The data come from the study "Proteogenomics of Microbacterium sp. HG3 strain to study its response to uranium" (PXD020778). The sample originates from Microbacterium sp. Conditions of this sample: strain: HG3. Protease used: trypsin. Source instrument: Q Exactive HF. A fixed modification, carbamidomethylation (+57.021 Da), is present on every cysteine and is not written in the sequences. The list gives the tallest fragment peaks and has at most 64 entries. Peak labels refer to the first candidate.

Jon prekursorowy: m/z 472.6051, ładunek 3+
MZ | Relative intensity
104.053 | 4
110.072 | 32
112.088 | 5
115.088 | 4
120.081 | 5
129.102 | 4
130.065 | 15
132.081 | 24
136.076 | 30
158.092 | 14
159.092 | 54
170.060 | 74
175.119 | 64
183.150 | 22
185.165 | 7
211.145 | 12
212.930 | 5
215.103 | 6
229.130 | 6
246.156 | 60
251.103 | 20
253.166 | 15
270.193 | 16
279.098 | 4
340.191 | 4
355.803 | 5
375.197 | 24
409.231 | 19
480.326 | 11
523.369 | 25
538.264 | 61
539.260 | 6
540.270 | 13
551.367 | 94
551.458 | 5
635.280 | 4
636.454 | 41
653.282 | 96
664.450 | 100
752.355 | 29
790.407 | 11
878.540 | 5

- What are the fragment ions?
  y1 +R (175.119), y2 +A (246.156), y3 +E (375.197), y4 +Y (538.264), y5 +D (653.282), y6 +V (752.355), b2 +IR (270.193), b4 +PL (480.326), b5 +A (551.367), b6 +L (664.450), b8 +VD (878.540), y1-NH3 (158.092), y2-NH3 (229.130), y5-H2O (635.280), b2-NH3 (253.166), a5 (523.369), a6 (636.454), internal PL-CO (183.150), internal PL (211.145), internal VD (215.103), internal DY-CO (251.103), internal DY (279.098), R-NH3 immonium (112.088), Y immonium (136.076)

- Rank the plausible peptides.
    IRPLALVDYEAR [99%]

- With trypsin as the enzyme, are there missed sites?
  None were missed.